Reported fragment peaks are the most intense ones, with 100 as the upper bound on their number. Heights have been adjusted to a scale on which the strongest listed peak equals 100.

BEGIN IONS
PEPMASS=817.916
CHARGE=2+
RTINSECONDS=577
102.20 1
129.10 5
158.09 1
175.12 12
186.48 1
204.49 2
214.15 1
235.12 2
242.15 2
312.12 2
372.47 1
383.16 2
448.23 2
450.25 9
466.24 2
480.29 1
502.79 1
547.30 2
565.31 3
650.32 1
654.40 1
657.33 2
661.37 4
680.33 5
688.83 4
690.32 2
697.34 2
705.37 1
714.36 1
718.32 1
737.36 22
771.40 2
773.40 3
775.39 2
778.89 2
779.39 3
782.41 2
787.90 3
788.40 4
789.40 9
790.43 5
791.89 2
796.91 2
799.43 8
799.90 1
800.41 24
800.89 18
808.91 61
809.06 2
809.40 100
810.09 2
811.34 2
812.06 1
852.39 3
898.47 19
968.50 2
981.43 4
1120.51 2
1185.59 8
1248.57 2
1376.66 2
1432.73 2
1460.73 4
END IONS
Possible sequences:
  QIKQREDSAEQFR [confident]
Mods: none
Monoisotopic mass: 1633.8172 Da
Intensity explained: 65%
Backbone bonds with an ion: 8 of 12
Neutral mass: 1633.817 Da
Stretches of unproven order: Q1-I2, K3-R5, A9-E10
Ions assigned: 158.09 [y1-17], 175.12 [y1], 214.15 [a2], 242.15 [b2], 450.25 [y3], 480.29 [b4-18], 650.32 [y5], 654.40 [b5], 657.33 [b11^2], 688.83 [y11-17^2], 697.34 [y11^2], 737.36 [y6], 808.91 [p-18^2], 809.40 [p-17^2], 852.39 [y7], 898.47 [b7], 981.43 [y8], 1120.51 [y9-17], 1185.59 [b10], 1248.57 [y10-17], 1376.66 [y11-17], 1460.73 [b12]

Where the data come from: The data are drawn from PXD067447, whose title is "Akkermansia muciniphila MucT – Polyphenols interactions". Origin (species): Akkermansia muciniphila ATCC BAA-835. Sample conditions: strain: MucT (ATCC BAA-835); material: cells; medium: basal medium; treatment: vehicle control; time: 21 h. The protease used was trypsin. Recorded with HCD fragmentation (instrument: Orbitrap Exploris 480).